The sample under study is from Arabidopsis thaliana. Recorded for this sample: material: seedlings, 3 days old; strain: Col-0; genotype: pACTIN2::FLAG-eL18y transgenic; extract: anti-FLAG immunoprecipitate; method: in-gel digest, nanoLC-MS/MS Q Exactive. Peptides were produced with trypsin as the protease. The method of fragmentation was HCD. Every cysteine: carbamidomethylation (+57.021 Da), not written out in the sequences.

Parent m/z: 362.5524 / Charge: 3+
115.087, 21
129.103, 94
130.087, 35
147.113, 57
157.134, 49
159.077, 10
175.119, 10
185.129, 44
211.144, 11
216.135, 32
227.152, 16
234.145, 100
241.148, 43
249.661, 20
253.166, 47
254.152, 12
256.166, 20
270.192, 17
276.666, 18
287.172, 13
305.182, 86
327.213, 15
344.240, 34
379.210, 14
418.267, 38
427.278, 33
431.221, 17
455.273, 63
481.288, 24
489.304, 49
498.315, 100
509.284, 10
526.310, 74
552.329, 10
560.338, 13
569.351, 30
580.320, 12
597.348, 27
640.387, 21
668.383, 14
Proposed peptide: LRGQAAALASK
Certainty: 0.99
PTMs: none; Monoisotopic mass: 1084.6353 Da; Protein match: Large ribosomal subunit protein uL2x (RPL8C, Q42064); Taxon: Arabidopsis thaliana; Measured neutral mass: 1084.635 Da; Residues whose order the peaks leave open: L1-R2
Fragment assignments: a5 at 498.315, y2 at 234.145, y1-H2O at 129.103, y3 at 305.182, b5 at 526.310, b4 at 455.273, y1 at 147.113, y5 at 489.304, internal-AL-CO at 157.134, b2-NH3 at 253.166, internal-AL at 185.129, y4 at 418.267, y1-NH3 at 130.087, a4 at 427.278, y2-H2O at 216.135, a6 at 569.351, b6 at 597.348, a7 at 640.387, internal-AAL at 256.166, b2 at 270.192, b3 at 327.213, b7 at 668.383, y3-H2O at 287.172, y6 at 560.338, b6-NH3 at 580.320, internal-AS at 159.077, b5-NH3 at 509.284